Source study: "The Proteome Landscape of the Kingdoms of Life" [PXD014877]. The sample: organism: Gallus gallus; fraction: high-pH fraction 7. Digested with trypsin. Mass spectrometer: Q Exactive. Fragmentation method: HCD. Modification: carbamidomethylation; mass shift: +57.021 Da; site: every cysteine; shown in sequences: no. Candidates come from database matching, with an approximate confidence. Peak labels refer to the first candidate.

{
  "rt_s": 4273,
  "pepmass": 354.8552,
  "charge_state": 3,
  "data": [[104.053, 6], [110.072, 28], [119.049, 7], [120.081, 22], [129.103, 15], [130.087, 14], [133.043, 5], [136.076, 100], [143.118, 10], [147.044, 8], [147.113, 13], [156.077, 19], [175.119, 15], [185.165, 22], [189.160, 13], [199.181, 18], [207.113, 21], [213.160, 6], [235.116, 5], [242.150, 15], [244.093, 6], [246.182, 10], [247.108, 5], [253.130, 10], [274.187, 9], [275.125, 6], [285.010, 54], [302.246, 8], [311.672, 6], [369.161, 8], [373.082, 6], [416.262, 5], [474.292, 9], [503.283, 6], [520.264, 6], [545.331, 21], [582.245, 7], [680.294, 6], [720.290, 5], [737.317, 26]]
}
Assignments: imm H 110.07 | imm C(cam) 133.04 | y1+ 156.08 | a2+ 185.17 | b2+ 213.16 | y2-H2O+ 275.13 | y6++ 369.16 | y4+ 520.26 | y5+ 680.29 | y6-NH3+ 720.29 | y6+ 737.32
Possible sequences: {"VLIGCLNHH": 0.99}
Modifications: only the fixed ones
Chemical formula: C46H75N15O12S
Calculated mass: 1061.5440 Da
Cleavages seen: 5 of 8
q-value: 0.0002
Species: Gallus gallus
Termini: one end was not made by the enzyme